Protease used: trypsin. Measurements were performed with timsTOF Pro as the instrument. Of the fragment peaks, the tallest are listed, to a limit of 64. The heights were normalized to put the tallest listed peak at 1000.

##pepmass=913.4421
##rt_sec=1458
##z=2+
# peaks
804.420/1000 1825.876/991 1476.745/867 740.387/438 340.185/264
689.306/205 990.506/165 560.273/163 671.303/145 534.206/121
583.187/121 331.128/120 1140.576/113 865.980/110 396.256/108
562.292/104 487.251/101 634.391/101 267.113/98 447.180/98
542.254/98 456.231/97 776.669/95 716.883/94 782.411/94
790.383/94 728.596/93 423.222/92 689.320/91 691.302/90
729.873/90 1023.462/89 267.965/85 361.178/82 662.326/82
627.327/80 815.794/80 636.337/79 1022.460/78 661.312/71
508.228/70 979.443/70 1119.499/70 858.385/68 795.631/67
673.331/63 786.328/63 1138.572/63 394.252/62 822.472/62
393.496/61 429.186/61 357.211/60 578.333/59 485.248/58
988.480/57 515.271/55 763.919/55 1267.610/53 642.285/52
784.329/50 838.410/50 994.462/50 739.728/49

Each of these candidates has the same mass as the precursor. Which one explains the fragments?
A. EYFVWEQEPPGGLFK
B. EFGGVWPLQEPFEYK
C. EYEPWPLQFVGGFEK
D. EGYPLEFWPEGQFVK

D
Matches among the b and y ions: 0 for A, 0 for B, 3 for C and 9 for D.

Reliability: confident, 99%
Peak identities: y7 804.420, precursor 1825.876, y12 1476.745, internal PLE 340.185, y8 990.506, b5 560.273, b6-H2O 671.303, y8-NH3++ 487.251, b4 447.180, b5-H2O 542.254, b6 689.320, y12-H2O++ 729.873, b8 isotope 1023.462, b8 1022.460, b9 1119.499, internal PLEFW 673.331, y5 578.333, a8 994.462